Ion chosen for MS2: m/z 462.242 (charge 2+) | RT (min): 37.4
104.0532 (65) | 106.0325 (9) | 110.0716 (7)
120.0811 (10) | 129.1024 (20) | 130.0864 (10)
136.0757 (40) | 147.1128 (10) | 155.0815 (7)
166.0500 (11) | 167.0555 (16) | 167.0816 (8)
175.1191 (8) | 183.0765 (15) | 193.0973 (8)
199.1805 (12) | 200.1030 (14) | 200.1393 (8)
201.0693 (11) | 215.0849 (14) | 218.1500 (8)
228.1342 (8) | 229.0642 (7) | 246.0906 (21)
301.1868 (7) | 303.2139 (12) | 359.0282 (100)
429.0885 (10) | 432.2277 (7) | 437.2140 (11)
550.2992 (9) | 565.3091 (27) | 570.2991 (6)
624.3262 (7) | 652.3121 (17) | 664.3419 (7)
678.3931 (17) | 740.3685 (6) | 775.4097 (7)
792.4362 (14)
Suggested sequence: MNIFDRK (very high)
Modifications: none; Chemical formula: C40H66N12O11S; Explained intensity: 36%; Cleavages seen: 5 of 6; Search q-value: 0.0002; Protein: Bax inhibitor 1 (Tmbim6, Q9D2C7); Species: Mus musculus; Observed mass: 922.469 Da
Assigned peaks: 104.0532 [immonium M] | 565.3091 [y4] | 246.0906 [b2] | 129.1024 [y1-H2O] | 678.3931 [y5] | 792.4362 [y6] | 303.2139 [y2] | 147.1128 [y1] | 120.0811 [immonium F] | 130.0864 [y1-NH3] | 775.4097 [y6-NH3] | 229.0642 [b2-NH3]

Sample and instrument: The sample was taken from Mus musculus. Recorded for this sample: fraction: SAX fraction pH 11. Proteolysis: trypsin. How were the ions fragmented? By HCD.